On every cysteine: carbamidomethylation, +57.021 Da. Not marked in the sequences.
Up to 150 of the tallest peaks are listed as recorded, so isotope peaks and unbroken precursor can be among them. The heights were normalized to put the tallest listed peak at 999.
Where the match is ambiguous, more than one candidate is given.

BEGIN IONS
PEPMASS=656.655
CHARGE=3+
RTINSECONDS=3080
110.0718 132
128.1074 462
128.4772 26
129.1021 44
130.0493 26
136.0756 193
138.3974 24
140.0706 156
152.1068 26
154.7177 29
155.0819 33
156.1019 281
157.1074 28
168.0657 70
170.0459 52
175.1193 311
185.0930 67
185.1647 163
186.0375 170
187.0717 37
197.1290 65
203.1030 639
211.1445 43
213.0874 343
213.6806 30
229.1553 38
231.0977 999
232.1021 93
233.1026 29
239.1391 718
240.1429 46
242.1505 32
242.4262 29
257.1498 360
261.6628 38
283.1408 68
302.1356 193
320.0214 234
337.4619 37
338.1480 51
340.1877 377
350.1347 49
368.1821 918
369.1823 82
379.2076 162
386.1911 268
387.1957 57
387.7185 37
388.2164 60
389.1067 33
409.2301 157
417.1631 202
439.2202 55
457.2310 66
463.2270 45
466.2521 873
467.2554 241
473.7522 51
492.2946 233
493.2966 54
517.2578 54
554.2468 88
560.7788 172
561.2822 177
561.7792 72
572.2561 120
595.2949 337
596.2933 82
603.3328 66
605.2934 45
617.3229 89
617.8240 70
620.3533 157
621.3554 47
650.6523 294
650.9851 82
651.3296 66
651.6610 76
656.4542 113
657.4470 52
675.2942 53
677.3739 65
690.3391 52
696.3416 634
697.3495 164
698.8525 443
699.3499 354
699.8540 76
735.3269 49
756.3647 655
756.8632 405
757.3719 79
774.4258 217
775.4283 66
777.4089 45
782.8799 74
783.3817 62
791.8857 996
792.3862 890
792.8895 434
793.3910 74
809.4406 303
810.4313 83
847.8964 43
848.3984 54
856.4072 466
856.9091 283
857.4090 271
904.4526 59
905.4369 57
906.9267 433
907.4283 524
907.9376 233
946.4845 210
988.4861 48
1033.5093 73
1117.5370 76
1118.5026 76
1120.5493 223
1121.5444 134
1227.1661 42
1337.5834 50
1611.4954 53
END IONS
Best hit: [Acetyl]-LTEADYLSSHLTEGPHR
Confidence: 99%
Chemical formula: C85H130N24O30; Explained intensity: 80%; Taxon: Homo sapiens
Assigned peaks: [(175.12, "y1 +R"), (409.23, "y3 +PH"), (466.25, "y4 +G"), (595.29, "y5 +E"), (696.34, "y6 +T"), (946.48, "y8 +HL"), (473.75, "y8^2+"), (1033.51, "y9 +S"), (517.26, "y9^2+"), (1120.55, "y10 +S"), (560.78, "y10^2+"), (617.32, "y11^2+ +L"), (698.85, "y12^2+ +Y"), (756.36, "y13^2+ +D"), (791.89, "y14^2+ +A"), (856.41, "y15^2+ +E"), (906.93, "y16^2+ +T"), (156.10, "b1 +[Acetyl]-L"), (257.15, "b2 +T"), (386.19, "b3 +E"), (457.23, "b4 +A"), (572.26, "b5 +D"), (735.33, "b6 +Y"), (848.40, "b7 +L"), (157.11, "y1-H2O"), (690.34, "y12-NH3^2+"), (782.88, "y14-H2O^2+"), (847.90, "y15-NH3^2+"), (239.14, "b2-H2O"), (368.18, "b3-H2O"), (439.22, "b4-H2O"), (554.25, "b5-H2O"), (128.11, "a1"), (229.16, "a2"), (650.65, "prec-H2O^3+"), (155.08, "internal-GP"), (187.07, "internal-AD"), (203.10, "internal-TE-CO"), (213.09, "internal-TE-H2O"), (231.10, "internal-TE"), (302.14, "internal-TEA"), (350.13, "internal-ADY"), (417.16, "internal-TEAD"), (110.07, "Imm-H"), (136.08, "Imm-Y"), (232.10, "internal-TE isotope"), (233.10, "internal-TE 2nd isotope"), (240.14, "b2-H2O isotope"), (369.18, "b3-H2O isotope"), (387.20, "b3 isotope"), (467.26, "y4 isotope"), (561.28, "y10^2+ isotope"), (561.78, "y10^2+ 2nd isotope"), (596.29, "y5 isotope"), (617.82, "y11^2+ isotope"), (650.99, "prec-H2O^3+ isotope"), (697.35, "y6 isotope"), (699.35, "y12^2+ isotope"), (699.85, "y12^2+ 2nd isotope"), (756.86, "y13^2+ isotope"), (757.37, "y13^2+ 2nd isotope"), (783.38, "y14-H2O^2+ isotope"), (792.39, "y14^2+ isotope"), (792.89, "y14^2+ 2nd isotope"), (793.39, "y14^2+ 3rd isotope"), (856.91, "y15^2+ isotope"), (857.41, "y15^2+ 2nd isotope"), (907.43, "y16^2+ isotope"), (907.94, "y16^2+ 2nd isotope"), (1121.54, "y10 isotope")]

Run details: Species of origin: Homo sapiens. The digest was prepared with trypsin. Fragmentation = HCD.